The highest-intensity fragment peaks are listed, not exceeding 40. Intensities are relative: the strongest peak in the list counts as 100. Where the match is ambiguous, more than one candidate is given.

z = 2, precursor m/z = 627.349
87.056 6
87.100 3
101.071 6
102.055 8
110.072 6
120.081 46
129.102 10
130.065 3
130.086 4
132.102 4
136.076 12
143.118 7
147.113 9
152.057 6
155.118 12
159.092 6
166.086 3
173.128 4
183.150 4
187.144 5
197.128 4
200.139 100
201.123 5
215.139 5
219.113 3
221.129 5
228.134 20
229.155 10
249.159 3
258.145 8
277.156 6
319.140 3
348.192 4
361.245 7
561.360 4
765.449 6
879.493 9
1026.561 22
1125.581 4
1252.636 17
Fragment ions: a_1 (87.056), imm F (120.081), y_1-H2O (129.102), y_1-NH3 (130.086), y_1 (147.113), int SI-CO (173.128), int IT-CO (187.144), int IT-H2O (197.128), a_2 (200.139), int SI (201.123), int IT (215.139), b_2 (228.134), int FNG (319.140), int FSI (348.192), y_3 (361.245), y_5 (561.360), y_7 (765.449), y_8 (879.493), y_9 (1026.561)
Top candidate: (cam)-GIFNGFSITLK - likely

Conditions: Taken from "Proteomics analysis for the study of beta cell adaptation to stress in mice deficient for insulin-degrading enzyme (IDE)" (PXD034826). The sample was prepared from Mus musculus. Sample details: strain: NOD; material: pancreatic islets. The digest was prepared with trypsin. Spectrometer: timsTOF. Charge deconvolution was applied to those fragments whose charge was readable.